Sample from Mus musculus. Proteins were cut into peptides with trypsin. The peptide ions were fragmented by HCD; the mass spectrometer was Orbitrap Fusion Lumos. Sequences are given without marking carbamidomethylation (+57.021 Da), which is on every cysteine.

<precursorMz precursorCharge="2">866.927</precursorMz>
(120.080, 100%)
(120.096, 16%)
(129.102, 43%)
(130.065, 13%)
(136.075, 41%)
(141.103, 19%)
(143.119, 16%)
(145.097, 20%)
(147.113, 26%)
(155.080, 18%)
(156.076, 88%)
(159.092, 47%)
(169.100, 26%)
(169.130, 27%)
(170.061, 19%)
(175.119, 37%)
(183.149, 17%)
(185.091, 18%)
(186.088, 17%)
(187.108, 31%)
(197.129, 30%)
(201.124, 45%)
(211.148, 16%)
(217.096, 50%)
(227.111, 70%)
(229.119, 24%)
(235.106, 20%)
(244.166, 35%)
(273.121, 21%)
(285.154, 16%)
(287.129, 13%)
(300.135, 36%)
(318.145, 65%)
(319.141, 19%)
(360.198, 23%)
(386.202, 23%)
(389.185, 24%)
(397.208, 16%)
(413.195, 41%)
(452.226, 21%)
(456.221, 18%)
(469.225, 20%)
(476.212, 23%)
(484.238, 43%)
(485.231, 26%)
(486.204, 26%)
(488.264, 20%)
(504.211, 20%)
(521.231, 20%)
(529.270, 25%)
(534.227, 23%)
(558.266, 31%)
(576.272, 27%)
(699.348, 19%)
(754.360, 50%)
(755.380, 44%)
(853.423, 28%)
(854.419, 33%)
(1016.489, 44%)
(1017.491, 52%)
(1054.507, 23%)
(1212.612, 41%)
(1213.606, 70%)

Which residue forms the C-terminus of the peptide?
H, histidine.

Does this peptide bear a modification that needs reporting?
No reportable modification.

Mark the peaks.
120.080 (immonium F); 136.075 (immonium Y); 156.076 (y1); 159.092 (immonium W); 186.088 (int AN); 197.129 (int PV); 217.096 (b2-H2O); 227.111 (y2); 235.106 (b2); 285.154 (int NVA); 318.145 (b3-H2O); 389.185 (b4-H2O); 413.195 (y3); 504.211 (b5-NH3); 521.231 (b5); 699.348 (y13^2); 754.360 (y7); 853.423 (y8); 1016.489 (y9); 1017.491 (y9 M+1); 1212.612 (y11)

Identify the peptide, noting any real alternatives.
FSTANPVYVGNVAWAH
Match probability: 0.99

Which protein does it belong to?
3 beta-hydroxysteroid dehydrogenase/Delta 5-->4-isomerase type 3 (Hsd3b3, P26150), residues 218 to 233; number of other genes with the same peptide: 1.

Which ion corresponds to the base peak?
What appears at m/z 120.080 is immonium F, namely the immonium ion of phenylalanine.